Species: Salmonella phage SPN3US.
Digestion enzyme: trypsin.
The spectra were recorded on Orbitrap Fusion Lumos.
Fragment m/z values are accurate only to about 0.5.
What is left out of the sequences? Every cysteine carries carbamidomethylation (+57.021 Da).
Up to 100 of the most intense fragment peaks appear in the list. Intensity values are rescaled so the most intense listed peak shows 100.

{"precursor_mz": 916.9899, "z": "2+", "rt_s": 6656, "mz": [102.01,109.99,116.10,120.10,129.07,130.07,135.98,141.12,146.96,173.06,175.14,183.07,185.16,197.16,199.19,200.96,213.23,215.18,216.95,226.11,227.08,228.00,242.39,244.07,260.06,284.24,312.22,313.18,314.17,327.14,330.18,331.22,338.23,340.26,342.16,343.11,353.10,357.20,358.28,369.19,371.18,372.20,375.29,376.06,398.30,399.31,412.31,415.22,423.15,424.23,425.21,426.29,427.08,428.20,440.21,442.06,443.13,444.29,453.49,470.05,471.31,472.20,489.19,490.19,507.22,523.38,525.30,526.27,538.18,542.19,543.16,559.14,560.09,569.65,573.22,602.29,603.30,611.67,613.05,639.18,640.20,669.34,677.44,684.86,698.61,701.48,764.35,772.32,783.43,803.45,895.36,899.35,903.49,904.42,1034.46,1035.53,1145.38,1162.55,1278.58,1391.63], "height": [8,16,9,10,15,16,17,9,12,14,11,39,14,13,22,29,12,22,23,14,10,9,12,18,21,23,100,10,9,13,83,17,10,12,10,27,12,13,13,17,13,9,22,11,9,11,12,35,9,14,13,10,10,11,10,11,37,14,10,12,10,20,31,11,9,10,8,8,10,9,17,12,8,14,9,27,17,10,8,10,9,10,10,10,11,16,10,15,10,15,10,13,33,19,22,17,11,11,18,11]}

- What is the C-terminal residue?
  Lysine, K.

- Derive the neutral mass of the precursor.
  1831.965 Da, which is the difference m/z − 1.00728 multiplied by 2.

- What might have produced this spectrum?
  LSEILDQMTTVLNDLK (confidence 0.99)

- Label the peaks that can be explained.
  y1-H2O (129.07), y1 (146.96), a2 (173.06), b2-H2O (183.07), b2 (200.96), y2 (260.06), b3-H2O (312.22), b3 (330.18), y3 (375.29), a4 (415.22), b4 (443.13), b4 13C (444.29), y4-NH3 (472.20), y4 (489.19), y4 13C (490.19), b5-H2O (538.18), y5 (602.29), y6 (701.48), y8 (903.49), y8 13C (904.42), y9 (1034.46), y9 13C (1035.53), y10 (1162.55)